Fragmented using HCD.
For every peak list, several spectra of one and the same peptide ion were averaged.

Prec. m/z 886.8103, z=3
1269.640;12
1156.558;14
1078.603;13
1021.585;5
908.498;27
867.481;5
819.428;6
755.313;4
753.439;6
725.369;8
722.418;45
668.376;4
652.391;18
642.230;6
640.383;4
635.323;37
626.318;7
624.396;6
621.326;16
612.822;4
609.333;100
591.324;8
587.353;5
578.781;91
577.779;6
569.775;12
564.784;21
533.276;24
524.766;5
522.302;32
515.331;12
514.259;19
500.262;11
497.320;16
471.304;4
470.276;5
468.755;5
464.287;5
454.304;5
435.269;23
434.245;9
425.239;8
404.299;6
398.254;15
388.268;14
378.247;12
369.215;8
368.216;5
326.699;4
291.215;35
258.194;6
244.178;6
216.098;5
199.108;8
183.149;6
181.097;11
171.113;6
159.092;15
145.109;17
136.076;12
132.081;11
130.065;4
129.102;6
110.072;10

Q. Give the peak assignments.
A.
ion	m/z
y1	291.215
y2	378.247
y3	435.269
y4	522.302
y5	609.333
y6	722.418
y7	908.498
y8	1021.585
y9	1078.603
b1	244.178
b4	515.331
b5	652.391
b5(2+)	326.699
b6	753.439
b7	867.481
b7(2+)	434.245
b8(2+)	514.259
b9	1156.558
b9(2+)	578.781
b10	1269.640
b10(2+)	635.323
b14(2+)	819.428
y5-H2O	591.324
b3-H2O	398.254
b4-H2O	497.320
b6-H2O(2+)	368.216
b7-H2O(2+)	425.239
b9-H2O(2+)	569.775
b10-H2O(2+)	626.318
b12-H2O(2+)	725.369
a3	388.268
a5	624.396
internal IG	171.113
internal PT-H2O	181.097
internal PT	199.108
internal TN	216.098
internal PTIG	369.215
internal IGLW	470.276
internal PTIGLW	668.376
imm H	110.072
imm W	159.092
intact tag	145.109

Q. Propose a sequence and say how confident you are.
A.
  [+144.1021]-VATVHTNC[+57.0215]EIPTIGLWISSGSK[+144.1021] (prob. 99%)

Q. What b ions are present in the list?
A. b1, b4, b5, b6, b7, b8, b9, b10 and b14.

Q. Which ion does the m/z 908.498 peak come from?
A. Assignment for m/z 908.498: y7, i.e. the last 7 residues (WISSGSK), charge 1+.

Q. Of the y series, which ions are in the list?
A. y1, y2, y3, y4, y5, y6, y7, y8 and y9.